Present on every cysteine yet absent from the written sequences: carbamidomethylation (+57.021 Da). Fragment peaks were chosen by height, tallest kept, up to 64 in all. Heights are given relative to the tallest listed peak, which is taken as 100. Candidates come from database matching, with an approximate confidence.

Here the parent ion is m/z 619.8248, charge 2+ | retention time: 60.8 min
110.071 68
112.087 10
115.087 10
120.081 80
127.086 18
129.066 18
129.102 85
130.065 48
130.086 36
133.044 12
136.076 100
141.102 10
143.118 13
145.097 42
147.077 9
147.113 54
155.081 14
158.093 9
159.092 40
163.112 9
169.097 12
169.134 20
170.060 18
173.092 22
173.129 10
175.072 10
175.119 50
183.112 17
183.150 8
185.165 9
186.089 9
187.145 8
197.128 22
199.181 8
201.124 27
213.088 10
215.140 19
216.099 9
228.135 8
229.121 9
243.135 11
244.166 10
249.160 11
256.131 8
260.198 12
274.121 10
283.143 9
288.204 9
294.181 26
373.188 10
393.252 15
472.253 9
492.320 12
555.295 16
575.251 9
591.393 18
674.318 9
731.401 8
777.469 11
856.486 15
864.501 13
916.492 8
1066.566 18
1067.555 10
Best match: EGTPPPPPPPPR
Confidence: low
Next best: WSTSFLQTLR (very low)
More than one sequence is compatible with the scan.
Peaks accounted for for the first candidate: 175.119 -> y1; 112.087 -> immonium R-NH3; 158.093 -> y1-NH3

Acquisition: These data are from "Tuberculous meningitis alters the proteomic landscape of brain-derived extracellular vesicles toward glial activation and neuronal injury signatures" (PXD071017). Derived from Oryctolagus cuniculus. Recorded for this sample: material: brain-derived extracellular vesicles. Proteins were cut into peptides with trypsin. Run on Orbitrap Exploris 240.